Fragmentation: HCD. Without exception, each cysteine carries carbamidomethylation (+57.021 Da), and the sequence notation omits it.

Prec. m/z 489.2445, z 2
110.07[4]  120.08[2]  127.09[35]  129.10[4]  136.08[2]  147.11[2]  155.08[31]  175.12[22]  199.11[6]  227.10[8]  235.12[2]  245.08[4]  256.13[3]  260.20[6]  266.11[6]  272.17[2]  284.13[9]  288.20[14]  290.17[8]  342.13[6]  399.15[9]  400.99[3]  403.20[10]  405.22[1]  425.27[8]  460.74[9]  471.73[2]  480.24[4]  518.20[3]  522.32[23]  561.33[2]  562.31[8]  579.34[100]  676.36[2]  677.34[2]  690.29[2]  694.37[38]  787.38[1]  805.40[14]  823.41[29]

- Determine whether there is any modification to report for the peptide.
  The answer is no.

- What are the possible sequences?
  {"GPEDGPHLR": "99%"}

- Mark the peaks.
  H immonium	110.07
a2	127.09
b2	155.08
y1	175.12
int. PE-CO	199.11
int. PE	227.10
int. PH	235.12
int. ED	245.08
a3	256.13
b3-H2O	266.11
b3	284.13
y2	288.20
y5^2	290.17
int. PED	342.13
b4	399.15
y7-H2O^2	403.20
int. GPHL	405.22
y3	425.27
y8^2	460.74
prec-H2O^2	480.24
y4	522.32
y5-NH3	562.31
y5	579.34
y6-H2O	676.36
y6-NH3	677.34
b7	690.29
y6	694.37
y7-H2O	805.40
y7	823.41